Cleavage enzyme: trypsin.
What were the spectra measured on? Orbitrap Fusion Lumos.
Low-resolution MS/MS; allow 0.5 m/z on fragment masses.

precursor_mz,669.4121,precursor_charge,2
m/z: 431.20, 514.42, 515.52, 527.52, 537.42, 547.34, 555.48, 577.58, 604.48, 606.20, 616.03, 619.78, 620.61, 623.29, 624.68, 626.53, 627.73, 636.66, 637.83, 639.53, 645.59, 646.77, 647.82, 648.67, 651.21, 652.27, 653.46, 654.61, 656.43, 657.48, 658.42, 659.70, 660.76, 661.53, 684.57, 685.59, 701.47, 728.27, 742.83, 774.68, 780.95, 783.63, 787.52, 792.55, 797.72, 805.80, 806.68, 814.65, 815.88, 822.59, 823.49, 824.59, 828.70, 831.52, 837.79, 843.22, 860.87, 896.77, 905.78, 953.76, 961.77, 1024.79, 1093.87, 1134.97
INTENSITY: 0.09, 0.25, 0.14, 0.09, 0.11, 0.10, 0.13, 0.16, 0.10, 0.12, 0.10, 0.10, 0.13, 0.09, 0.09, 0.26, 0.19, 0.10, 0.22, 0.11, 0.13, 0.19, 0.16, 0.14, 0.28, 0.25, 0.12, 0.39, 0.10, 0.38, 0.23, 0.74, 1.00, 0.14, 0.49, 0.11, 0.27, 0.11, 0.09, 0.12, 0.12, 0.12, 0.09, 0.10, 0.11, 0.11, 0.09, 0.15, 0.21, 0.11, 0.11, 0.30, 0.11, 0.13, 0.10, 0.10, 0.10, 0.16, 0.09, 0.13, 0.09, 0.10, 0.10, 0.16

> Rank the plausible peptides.
AITVGIVGLPNVGK
Reliability: 99%

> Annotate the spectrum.
514.42 (y5), 684.57 (y7), 783.63 (y8), 896.77 (y9), 953.76 (y10), 555.48 (b6), 654.61 (b7), 824.59 (b9), 1134.97 (b12), 537.42 (b6-H2O), 636.66 (b7-H2O), 660.76 (precursor-H2O++), 685.59 (y7 isotope)

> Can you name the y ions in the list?
y5, y7, y8, y9 and y10.